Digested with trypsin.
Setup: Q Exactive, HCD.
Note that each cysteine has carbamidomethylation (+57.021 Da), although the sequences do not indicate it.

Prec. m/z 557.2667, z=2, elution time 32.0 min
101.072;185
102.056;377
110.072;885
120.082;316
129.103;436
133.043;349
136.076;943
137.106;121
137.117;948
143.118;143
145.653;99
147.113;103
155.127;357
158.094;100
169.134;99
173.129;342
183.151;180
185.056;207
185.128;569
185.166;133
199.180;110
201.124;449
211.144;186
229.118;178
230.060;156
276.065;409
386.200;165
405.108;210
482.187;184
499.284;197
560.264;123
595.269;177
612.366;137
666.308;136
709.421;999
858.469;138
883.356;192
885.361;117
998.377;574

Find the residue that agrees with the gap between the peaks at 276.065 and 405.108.
Gap of 129.043 observed, consistent with residue mass 129.043 for glutamate (E).

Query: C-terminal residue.
Arginine (R).

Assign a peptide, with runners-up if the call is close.
#1 CDEPILSNR(+10)	99%

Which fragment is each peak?
185.128: y1
386.200: y3
499.284: y4
612.366: y5
709.421: y6
276.065: b2
405.108: b3
133.043: a1
102.056: imm(E)

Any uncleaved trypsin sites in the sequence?
No, none.

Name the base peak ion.
At m/z 709.421: y6, corresponding to the last 6 residues (PILSNR), charge 1+.

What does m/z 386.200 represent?
Ion: y3. m/z: 386.200. Corresponds to the last 3 residues (SNR), charge 1+.